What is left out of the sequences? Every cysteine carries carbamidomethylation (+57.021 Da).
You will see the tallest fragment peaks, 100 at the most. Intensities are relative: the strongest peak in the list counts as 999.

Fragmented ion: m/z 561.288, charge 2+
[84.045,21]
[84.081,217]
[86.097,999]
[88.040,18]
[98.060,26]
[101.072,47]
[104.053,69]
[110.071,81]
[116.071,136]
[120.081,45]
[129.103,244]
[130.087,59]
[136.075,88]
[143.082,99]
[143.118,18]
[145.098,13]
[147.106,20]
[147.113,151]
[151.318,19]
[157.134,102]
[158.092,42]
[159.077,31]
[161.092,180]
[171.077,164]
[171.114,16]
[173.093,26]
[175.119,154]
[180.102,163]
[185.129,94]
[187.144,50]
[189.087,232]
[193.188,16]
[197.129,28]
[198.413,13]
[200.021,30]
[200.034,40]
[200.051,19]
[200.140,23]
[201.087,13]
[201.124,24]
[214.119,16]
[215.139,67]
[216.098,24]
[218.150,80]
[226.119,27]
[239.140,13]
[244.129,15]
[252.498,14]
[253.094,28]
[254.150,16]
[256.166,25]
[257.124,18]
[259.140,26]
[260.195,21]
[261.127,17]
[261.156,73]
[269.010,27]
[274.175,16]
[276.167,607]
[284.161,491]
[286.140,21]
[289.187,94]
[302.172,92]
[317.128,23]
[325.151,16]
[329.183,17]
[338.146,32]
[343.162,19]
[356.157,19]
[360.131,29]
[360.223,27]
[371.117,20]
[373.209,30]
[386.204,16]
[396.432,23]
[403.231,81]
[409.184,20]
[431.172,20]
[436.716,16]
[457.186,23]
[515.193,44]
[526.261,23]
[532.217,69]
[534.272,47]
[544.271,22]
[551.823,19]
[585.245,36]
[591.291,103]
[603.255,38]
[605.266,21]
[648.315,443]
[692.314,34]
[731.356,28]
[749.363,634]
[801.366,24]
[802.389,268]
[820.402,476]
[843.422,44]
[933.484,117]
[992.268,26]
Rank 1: STLATGGMNAAK
Certainty: high
Elemental formula: C45H80N14O17S
Calculated monoisotopic mass: 1120.5547 Da
Explained intensity: 70%
Bond coverage: 10 of 11
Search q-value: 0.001
Observed mass: 1120.561 Da
Cleavage: one end was not made by the enzyme
Residues whose order the peaks leave open: S1-T2
Ions assigned:
84.081	imm(K-NH3)
86.097	imm(L/I)
104.053	imm(M)
129.103	y1-H2O
130.087	y1-NH3
143.082	int(AA)
145.098	int(AT-CO)
147.113	y1
157.134	int(LA-CO)
159.077	int(TG)
161.092	a2
171.077	b2-H2O
173.093	int(AT)
185.129	int(LA)
187.144	int(TL-CO)
189.087	b2
197.129	int(TL-H2O)
200.140	y2-H2O
201.124	y2-NH3
215.139	int(TL)
216.098	int(TGG)
218.150	y2
257.124	int(NAA)
274.175	a3
284.161	b3-H2O
289.187	y3
302.172	b3
317.128	int(MNA)
360.131	int(GGMN)
373.209	b4
386.204	y4-NH3
403.231	y4
534.272	y5
591.291	y6
648.315	y7
731.356	y8-H2O
749.363	y8
802.389	y9-H2O
820.402	y9
933.484	y10

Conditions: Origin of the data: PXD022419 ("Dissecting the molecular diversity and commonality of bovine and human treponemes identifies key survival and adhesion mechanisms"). The sample: organism: Treponema phagedenis; material: cell pellet. Protease for the digest: trypsin. Instrument | Q Exactive.